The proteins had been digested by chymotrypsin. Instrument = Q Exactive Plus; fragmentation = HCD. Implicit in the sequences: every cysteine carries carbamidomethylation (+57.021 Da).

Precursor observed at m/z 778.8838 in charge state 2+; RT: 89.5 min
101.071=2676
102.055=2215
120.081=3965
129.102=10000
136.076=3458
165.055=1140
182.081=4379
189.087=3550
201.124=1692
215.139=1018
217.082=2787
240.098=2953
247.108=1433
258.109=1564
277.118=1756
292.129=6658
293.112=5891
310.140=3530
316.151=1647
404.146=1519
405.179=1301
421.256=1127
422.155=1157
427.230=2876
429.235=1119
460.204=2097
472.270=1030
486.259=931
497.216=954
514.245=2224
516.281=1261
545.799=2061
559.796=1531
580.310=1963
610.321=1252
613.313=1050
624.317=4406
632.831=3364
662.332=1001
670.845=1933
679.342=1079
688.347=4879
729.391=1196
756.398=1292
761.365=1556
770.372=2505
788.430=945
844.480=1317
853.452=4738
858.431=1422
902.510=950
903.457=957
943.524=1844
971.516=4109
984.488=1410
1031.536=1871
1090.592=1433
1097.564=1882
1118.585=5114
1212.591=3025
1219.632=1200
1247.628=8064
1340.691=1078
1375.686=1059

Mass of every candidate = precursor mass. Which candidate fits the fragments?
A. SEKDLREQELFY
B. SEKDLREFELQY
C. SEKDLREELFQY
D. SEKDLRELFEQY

Selected: D, SEKDLRELFEQY. b and y ions matched to peaks: 12 for A, 15 for B, 15 for C and 19 for D.

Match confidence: 0.99
Fragment matches: 182.081 = y1 +Y; 310.140 = y2 +Q; 984.488 = y7; 1097.564 = y8 +L; 1212.591 = y9 +D; 1340.691 = y10 +K; 670.845 = y10(2+); 217.082 = b2 +SE; 460.204 = b4 +KD; 729.391 = b6 +LR; 858.431 = b7 +E; 971.516 = b8 +L; 486.259 = b8(2+); 1118.585 = b9 +F; 559.796 = b9(2+); 1247.628 = b10 +E; 624.317 = b10(2+); 1375.686 = b11 +Q; 688.347 = b11(2+); 292.129 = y2-H2O; 293.112 = y2-NH3; 422.155 = y3-NH3; 662.332 = y10-NH3(2+); 679.342 = b11-H2O(2+); 189.087 = a2; 943.524 = a8; 1090.592 = a9; 1219.632 = a10; 770.372 = precursor-NH3(2+); 240.098 = int. EQ-H2O; 258.109 = int. EQ; 277.118 = int. FE; 405.179 = int. FEQ; 101.071 = Q immonium; 102.055 = E immonium; 120.081 = F immonium; 136.076 = Y immonium